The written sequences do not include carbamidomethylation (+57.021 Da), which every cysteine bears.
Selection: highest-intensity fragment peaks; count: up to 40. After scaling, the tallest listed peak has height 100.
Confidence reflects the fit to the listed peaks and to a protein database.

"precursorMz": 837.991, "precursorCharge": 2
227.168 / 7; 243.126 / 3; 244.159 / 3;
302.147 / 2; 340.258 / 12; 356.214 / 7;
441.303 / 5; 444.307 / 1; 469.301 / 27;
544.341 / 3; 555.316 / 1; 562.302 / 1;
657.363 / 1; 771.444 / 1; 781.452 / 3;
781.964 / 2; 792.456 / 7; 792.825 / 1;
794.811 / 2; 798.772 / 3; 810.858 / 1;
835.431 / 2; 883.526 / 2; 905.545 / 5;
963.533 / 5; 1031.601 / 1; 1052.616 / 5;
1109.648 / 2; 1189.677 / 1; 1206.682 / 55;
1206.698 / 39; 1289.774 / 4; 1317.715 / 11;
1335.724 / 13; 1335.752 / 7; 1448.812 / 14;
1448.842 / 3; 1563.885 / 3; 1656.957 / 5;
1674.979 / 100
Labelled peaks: 544.341 is y(5); 792.456 is y(7) +FT; 905.545 is y(8) +L; 1052.616 is y(9) +F; 1109.648 is y(10) +G; 555.316 is y(10)++; 1206.682 is y(11) +P; 1335.724 is y(12) +E; 1448.812 is y(13) +I; 781.452 is y(14)++ +L; 340.258 is b(3) +ILI; 469.301 is b(4) +E; 883.526 is b(8); 1317.715 is y(12)-H2O; 441.303 is a(4); 1674.979 is precursor; 302.147 is PGF internal; 356.214 is LIE internal; 562.302 is PGFLF internal
Proposed peptide: ILIEPGFLFTTAKPK (0.99)
Modifications: none | Elemental formula: C82H131N17O20 | Share of listed intensity explained: 74% | Cleavages seen: 9 of 14 | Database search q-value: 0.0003 | Organism: Mus musculus | Residues the ladder does not order: F9-T10, T11-K15

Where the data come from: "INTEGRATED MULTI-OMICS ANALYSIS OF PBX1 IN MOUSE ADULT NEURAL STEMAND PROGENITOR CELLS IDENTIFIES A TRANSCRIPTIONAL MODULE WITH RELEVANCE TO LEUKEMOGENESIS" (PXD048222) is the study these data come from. The sample derives from Mus musculus. Enzyme: trypsin. Which instrument? timsTOF Pro 2. Fragments with a clear isotope pattern were recalculated as singly charged ions.